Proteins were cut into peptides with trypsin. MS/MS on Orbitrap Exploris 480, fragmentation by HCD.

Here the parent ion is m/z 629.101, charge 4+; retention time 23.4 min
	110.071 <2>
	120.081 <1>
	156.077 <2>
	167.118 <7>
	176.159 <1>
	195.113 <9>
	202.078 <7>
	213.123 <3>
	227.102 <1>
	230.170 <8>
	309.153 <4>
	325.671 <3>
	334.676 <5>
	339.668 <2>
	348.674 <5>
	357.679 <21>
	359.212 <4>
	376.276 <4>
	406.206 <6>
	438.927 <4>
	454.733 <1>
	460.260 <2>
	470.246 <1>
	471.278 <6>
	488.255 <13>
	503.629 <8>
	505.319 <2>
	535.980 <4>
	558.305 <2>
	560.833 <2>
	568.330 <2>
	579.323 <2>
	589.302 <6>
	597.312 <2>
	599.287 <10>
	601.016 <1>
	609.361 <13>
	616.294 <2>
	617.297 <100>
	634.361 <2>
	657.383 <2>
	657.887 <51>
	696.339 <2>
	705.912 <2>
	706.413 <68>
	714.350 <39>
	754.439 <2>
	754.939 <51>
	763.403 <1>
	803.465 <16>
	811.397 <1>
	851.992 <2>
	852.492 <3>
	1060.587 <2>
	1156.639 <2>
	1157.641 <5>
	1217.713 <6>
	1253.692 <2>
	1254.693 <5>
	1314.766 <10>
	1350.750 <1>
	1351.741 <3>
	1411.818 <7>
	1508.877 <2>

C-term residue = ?
Lysine (K)

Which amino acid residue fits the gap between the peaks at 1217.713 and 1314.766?
The match is proline (P): gap 97.053, residue mass 97.053.

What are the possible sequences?
  [TMT6plex]-EEEPPPPPPPPK[TMT6plex]EEEK[TMT6plex] 99%

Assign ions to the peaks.
376.28 is y1, 505.32 is y2, 634.36 is y3, 763.40 is y4, 560.83 is y5++, 1217.71 is y6, 609.36 is y6++, 1314.77 is y7, 657.89 is y7++, 438.93 is y7+++, 1411.82 is y8, 706.41 is y8++, 471.28 is y8+++, 1508.88 is y9, 754.94 is y9++, 503.63 is y9+++, 803.47 is y10++, 535.98 is y10+++, 851.99 is y11++, 568.33 is y11+++, 359.21 is b1, 488.26 is b2, 617.30 is b3, 714.35 is b4, 811.40 is b5, 470.25 is b2-H2O, 599.29 is b3-H2O, 696.34 is b4-H2O, 460.26 is a2, 589.30 is a3, 167.12 is internal-PP-CO, 195.11 is internal-PP, 227.10 is internal-EP, 230.17 is cleaved tag, 852.49 is y11++ isotope

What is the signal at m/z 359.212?
The peak at m/z 359.212 comes from b1, that is, the first residue (E), charge 1+.